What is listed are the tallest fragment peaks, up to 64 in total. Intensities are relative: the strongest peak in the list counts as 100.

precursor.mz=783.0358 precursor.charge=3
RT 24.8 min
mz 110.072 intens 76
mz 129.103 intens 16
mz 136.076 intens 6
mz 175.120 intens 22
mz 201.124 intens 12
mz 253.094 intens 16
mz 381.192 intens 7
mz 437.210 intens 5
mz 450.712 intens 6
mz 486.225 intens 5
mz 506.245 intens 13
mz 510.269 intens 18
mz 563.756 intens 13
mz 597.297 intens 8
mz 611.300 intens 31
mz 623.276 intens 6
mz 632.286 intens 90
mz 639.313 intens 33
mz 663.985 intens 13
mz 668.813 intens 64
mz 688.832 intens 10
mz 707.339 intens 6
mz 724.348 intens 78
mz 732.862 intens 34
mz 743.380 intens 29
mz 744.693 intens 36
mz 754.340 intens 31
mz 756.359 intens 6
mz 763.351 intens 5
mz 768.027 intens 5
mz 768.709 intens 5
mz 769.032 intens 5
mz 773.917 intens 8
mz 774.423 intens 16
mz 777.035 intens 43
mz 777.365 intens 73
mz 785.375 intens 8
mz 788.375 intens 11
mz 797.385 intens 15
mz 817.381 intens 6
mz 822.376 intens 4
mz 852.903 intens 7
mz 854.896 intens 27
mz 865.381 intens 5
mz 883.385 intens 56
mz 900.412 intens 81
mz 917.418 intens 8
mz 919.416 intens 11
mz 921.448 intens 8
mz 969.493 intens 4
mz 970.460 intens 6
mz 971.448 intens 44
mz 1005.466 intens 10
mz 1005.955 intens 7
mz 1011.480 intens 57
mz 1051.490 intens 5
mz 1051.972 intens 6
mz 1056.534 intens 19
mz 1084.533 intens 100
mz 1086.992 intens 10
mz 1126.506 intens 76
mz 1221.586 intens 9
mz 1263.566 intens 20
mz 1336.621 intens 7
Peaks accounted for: [(175.120, "y1"), (510.269, "y4"), (639.313, "y5"), (754.340, "y6"), (883.385, "y7"), (1011.480, "y8"), (506.245, "y8++"), (1126.506, "y9"), (563.756, "y9++"), (1263.566, "y10"), (632.286, "y10++"), (688.832, "y11++"), (724.348, "y12++"), (817.381, "y14++"), (852.903, "y15++"), (917.418, "y16++"), (663.985, "y17+++"), (744.693, "y19+++"), (785.375, "b7"), (900.412, "b8"), (450.712, "b8++"), (971.448, "b9"), (486.225, "b9++"), (1084.533, "b10"), (1221.586, "b11"), (611.300, "b11++"), (1336.621, "b12"), (668.813, "b12++"), (732.862, "b13++"), (797.385, "b14++"), (854.896, "b15++"), (919.416, "b16++"), (1005.466, "b18++"), (1086.992, "b19++"), (865.381, "y7-H2O"), (623.276, "y10-H2O++"), (788.375, "b14-H2O++"), (201.124, "a2"), (1056.534, "a10"), (777.035, "precursor-H2O+++"), (777.365, "precursor-NH3+++"), (253.094, "internal-HD"), (381.192, "internal-HDK"), (110.072, "imm H"), (136.076, "imm Y")]
Possible peptides: {"DIEREAADALHDKEDETAYR": 0.99}
Formula: C97H151N29O39; Calculated monoisotopic mass: 2346.0724 Da; Mass error: +5.6 ppm; Intensity explained: 90%; Bond coverage: 17 of 19; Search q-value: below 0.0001; Taxon: Nitratidesulfovibrio vulgaris

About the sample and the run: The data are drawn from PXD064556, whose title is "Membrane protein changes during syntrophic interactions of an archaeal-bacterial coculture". Species listed for the study: Nitratidesulfovibrio vulgaris str. Hildenborough and Methanococcus maripaludis S2. The sample: material: whole cells; medium: CCMA medium, anaerobic, 37 °C; time: stationary phase. Peptides were generated by digestion with trypsin. Fragmentation was carried out by HCD, with Orbitrap Exploris 480 as the instrument.